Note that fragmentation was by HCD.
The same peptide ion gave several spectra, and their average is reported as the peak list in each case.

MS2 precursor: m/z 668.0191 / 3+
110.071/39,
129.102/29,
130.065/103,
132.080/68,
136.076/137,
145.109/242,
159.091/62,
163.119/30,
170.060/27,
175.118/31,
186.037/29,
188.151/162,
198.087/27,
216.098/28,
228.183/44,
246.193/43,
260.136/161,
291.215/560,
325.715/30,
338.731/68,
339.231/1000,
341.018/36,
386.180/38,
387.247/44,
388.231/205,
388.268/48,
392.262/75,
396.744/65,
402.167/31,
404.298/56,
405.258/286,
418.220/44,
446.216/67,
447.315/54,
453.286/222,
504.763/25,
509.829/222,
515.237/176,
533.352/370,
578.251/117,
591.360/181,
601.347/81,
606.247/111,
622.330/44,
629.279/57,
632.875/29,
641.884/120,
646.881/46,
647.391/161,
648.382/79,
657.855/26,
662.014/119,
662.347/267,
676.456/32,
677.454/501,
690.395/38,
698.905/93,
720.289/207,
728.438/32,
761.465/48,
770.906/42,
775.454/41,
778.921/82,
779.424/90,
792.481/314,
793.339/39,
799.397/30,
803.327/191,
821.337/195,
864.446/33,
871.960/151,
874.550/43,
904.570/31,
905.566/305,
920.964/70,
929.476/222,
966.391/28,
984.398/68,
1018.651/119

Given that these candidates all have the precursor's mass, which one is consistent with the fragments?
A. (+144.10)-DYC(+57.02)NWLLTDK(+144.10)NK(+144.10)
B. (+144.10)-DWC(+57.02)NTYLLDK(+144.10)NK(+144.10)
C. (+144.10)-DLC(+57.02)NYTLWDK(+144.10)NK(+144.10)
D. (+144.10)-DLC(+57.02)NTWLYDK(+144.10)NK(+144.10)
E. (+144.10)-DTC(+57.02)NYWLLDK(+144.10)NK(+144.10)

B = (+144.10)-DWC(+57.02)NTYLLDK(+144.10)NK(+144.10).

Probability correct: 99%
Marked peaks:
Imm-Y	136.076
whole tag	145.109
Imm-W	159.091
internal-NT-H2O	198.087
internal-NT	216.098
b1	260.136
y1	291.215
y3++	339.231
y2-H2O	387.247
y2-NH3	388.231
y4++	396.744
y2	405.258
a2	418.220
b2	446.216
y5++	453.286
y6++	509.829
a3	578.251
y7++	591.360
b3	606.247
y8-H2O++	632.875
y8++	641.884
prec-H2O+++	662.014
prec-NH3+++	662.347
y3	677.454
y9-NH3++	690.395
y9++	698.905
b4	720.289
y4-NH3	775.454
y10++	778.921
y10++ isotope	779.424
y4	792.481
a5	793.339
b10++	799.397
b5-H2O	803.327
b5	821.337
y11++	871.960
y5	905.566
b6-H2O	966.391
b6	984.398
y6	1018.651